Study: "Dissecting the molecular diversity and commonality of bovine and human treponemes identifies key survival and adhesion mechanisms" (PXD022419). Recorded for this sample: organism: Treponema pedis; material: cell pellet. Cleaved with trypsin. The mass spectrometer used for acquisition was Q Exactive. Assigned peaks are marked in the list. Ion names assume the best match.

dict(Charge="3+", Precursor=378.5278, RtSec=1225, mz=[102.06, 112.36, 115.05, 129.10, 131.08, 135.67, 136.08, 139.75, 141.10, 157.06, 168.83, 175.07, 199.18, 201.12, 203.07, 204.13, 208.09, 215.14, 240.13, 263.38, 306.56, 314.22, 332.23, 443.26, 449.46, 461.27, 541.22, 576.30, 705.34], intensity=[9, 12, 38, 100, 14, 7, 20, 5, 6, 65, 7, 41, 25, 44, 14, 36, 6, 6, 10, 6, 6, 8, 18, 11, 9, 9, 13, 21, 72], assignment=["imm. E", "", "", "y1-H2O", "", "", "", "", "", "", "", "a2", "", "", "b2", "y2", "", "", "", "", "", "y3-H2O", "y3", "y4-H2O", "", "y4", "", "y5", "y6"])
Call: SDIIEDEKGK
Probability: 0.99
Elemental formula: C47H80N12O20; Theoretical neutral mass: 1132.5612 Da; Intensity explained: 53%; Backbone bonds with an ion: 6 of 9; Protein: 5'-nucleotidase (TPE_0395, S6A2R0); Position in protein: 357-366; Precursor neutral mass: 1132.562 Da